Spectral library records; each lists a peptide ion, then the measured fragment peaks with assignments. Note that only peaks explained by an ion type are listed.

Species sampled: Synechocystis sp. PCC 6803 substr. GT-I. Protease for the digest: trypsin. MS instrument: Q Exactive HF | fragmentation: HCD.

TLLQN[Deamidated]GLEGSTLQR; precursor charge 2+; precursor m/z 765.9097
> [171.113,2] = GL internal
> [175.119,10] = y1
> [187.144,53] = a2
> [215.139,77] = b2
> [242.150,24] = LQ internal
> [303.177,6] = y2
> [310.213,3] = b3-H2O
> [328.223,14] = b3
> [357.177,3] = LQN[Deamidated] internal
> [416.261,4] = y3
> [517.309,5] = y4
> [593.296,27] = y11-H2O(2+)
> [602.302,13] = y11(2+)
> [604.343,5] = y5
> [650.331,5] = y12-NH3(2+)
> [658.845,6] = y12(2+)
> [661.363,35] = y6
> [772.393,3] = y7-H2O
> [790.406,26] = y7
> [903.492,11] = y8
> [960.512,21] = y9
> [1057.528,6] = y10-H2O
> [1058.517,5] = y10-NH3
> [1075.538,100] = y10
> [1185.590,6] = y11-H2O
> [1186.571,18] = y11-NH3
> [1203.597,38] = y11
> [1316.680,16] = y12
Chance of being right: 0.99

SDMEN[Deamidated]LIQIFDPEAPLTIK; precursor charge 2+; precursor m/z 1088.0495
> [201.123,5] = N[Deamidated]L-CO internal
> [229.118,5] = N[Deamidated]L internal
> [242.150,8] = IQ internal
> [260.197,4] = y2
> [261.090,10] = ME internal
> [298.139,6] = PEA internal
> [334.107,10] = b3
> [355.234,5] = LIQ internal
> [361.245,7] = y3
> [376.117,6] = DME internal
> [445.138,3] = b4-H2O
> [463.149,13] = b4
> [470.260,4] = N[Deamidated]LIQ internal
> [489.201,6] = MEN[Deamidated]L internal
> [571.381,48] = y5
> [578.177,4] = b5
> [642.419,18] = y6
> [663.266,13] = a6
> [673.250,11] = b6-H2O
> [691.260,21] = b6
> [786.337,4] = b7-H2O
> [804.343,11] = b7
> [850.507,4] = y8-H2O
> [868.514,100] = y8
> [932.406,8] = b8
> [983.539,22] = y9
> [1045.489,3] = b9
> [1130.609,44] = y10
> [1243.693,30] = y11
> [1353.745,6] = y12-H2O
> [1354.731,19] = y12-NH3
> [1371.753,35] = y12
> [1484.839,32] = y13
> [1712.949,5] = y15
> [1713.960,6] = y15 isotope
Chance of being right: 0.99